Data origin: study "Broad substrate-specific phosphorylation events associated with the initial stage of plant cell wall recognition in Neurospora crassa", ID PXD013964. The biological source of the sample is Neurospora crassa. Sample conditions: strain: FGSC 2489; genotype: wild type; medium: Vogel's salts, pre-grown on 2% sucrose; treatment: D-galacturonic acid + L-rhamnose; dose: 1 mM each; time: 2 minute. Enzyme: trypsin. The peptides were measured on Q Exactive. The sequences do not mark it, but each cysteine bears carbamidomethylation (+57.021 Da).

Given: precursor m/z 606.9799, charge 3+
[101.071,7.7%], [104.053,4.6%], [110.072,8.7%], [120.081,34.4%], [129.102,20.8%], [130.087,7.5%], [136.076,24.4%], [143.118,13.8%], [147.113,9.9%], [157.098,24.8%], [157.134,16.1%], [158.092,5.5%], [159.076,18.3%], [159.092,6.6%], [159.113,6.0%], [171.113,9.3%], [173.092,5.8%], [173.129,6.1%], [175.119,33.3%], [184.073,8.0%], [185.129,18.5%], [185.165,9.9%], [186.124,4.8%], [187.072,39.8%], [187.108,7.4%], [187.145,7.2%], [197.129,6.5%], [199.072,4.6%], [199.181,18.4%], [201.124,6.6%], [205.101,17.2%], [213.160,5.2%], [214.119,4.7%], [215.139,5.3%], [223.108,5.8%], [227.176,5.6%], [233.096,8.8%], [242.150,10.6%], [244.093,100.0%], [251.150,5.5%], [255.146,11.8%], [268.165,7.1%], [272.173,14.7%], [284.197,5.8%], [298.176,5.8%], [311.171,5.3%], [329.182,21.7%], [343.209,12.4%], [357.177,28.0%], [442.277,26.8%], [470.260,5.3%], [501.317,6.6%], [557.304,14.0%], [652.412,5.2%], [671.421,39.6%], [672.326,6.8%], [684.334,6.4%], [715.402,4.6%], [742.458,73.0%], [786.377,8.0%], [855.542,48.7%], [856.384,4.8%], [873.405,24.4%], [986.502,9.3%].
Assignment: TMTALTTLLSNDDVAPR
Estimated probability: 0.99
PTMs: none
Molecular formula: C76H131N21O28S
Calculated mass: 1817.9193 Da
Precursor mass error: -0.8 ppm
Cleavages seen: 10 of 16
Protein match: Elongation factor 3 (NCU09903, Q7S0E4)
Precursor neutral mass: 1817.918 Da
Matched peaks: y1+ = 175.119, y4+ = 442.277, y8+ = 873.405, a2+ = 205.101, y2+ = 272.173, y5+ = 557.304, y3+ = 343.209, y2-NH3+ = 255.146, y9+ = 986.502, b2+ = 233.096, y7+ = 786.377, internal-VAP = 268.165, y6+ = 672.326, y1-NH3+ = 158.092, y8-NH3+ = 856.384, imm M = 104.053